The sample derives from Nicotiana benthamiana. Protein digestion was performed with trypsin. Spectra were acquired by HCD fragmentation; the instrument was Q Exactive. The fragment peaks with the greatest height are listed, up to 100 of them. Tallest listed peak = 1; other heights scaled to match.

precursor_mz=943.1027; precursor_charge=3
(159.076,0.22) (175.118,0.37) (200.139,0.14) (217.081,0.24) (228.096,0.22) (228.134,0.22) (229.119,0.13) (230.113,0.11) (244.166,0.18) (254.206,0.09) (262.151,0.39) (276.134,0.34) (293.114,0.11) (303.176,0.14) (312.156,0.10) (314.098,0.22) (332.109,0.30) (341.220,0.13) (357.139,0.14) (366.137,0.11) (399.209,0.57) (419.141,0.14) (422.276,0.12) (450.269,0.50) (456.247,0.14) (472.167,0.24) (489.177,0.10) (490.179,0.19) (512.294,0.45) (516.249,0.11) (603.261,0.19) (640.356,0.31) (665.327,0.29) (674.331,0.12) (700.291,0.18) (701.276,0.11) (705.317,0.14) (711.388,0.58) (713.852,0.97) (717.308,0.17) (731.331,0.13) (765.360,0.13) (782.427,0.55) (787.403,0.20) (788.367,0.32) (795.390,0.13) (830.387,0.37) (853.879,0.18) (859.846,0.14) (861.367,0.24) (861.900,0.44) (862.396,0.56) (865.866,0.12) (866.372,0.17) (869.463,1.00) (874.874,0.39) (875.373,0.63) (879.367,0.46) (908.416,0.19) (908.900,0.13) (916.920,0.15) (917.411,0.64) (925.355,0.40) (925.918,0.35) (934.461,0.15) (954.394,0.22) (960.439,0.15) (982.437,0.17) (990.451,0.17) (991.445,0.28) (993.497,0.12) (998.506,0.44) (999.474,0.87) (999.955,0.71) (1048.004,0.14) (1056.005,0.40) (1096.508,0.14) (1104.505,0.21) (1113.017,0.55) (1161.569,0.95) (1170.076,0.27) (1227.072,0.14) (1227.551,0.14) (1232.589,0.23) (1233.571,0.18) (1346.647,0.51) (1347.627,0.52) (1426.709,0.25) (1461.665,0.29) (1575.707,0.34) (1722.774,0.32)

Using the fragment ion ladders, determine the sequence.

The precursor ion (m/z 943.1027, charge 3+) has a neutral mass of 2826.286 Da.

y series, read from the C-terminus, starting from water plus a proton (19.018):
y1 175.118: +156.100 = R
y2 262.151: +87.033 = S
y3 399.209: +137.058 = H
y4 512.294: +113.085 = L/I
y5 640.356: +128.062 = Q
y6 711.388: +71.032 = A
y7 782.427: +71.039 = A
y8 869.463: +87.036 = S
y9 998.506: +129.043 = E
y10 1161.569: +163.063 = Y
y12 1346.647: +185.078 = a gap that could be A + N, or G + Q
y13 1461.665: +115.018 = D
y14 1575.707: +114.042 = N
y15 1722.774: +147.067 = F
What remains between the final y ion and the whole peptide (MH+)? 1104.52 = a gap (residues unknown)

The b ladder begins at 1.007 (a proton) and is read from the N-terminus:
b2 159.076: +158.069 = a gap that could be A + S, or G + T
b(n) 490.179: +331.103 = a gap (residues unknown)
b(n) 603.261: +113.082 = L/I
b(n) 717.308: +114.047 = N
b(n) 830.387: +113.079 = L/I

Given the precursor mass, the b ion at 830.387 and the y ion at 1722.774 break bonds that are 275.14 apart: a gap that could be F + Q, or K + M(+15.99)

Sequence with mass gaps: [gap 158.069][gap 331.103]LNL[gap 275.14]FND[gap 185.078]YESAAQLHSR. Any L could be I.

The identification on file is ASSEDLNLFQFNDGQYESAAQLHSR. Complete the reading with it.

Gap 158.069 -> AS (158.069)
Gap 331.103 -> SED (331.102)
Gap 275.14 -> FQ (275.127)
Gap 185.078 -> GQ (185.080)
Calculated mass 2826.285 Da; observed 2826.286 Da.

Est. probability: 99%
Matched peaks:
y1 175.118
y2 262.151
y3 399.209
y4 512.294
y5 640.356
y6 711.388
y7 782.427
y8 869.463
y9 998.506
y10 1161.569
y12 1346.647
y13 1461.665
y13^2+ 731.331
y14 1575.707
y14^2+ 788.367
y15 1722.774
y15^2+ 861.900
y16^2+ 925.918
y17^2+ 999.474
y18^2+ 1056.005
y19^2+ 1113.017
y21^2+ 1227.072
b2 159.076
b5 490.179
b6 603.261
b7 717.308
b8 830.387
y16-H2O^2+ 916.920
y16-NH3^2+ 917.411
y17-H2O^2+ 990.451
y19-NH3^2+ 1104.505
b3-H2O 228.096
b4-H2O 357.139
b5-H2O 472.167
b7-NH3 700.291
b9-NH3 960.439
int LN-CO 200.139
int SE 217.081
int LN 228.134
int DL 229.119
int SAA 230.113
int FQ 276.134
int YE 293.114
int SED-H2O 314.098
int SED 332.109
int LNL 341.220
int SSED 419.141
int DLNL 456.247
y15^2+ M+1 862.396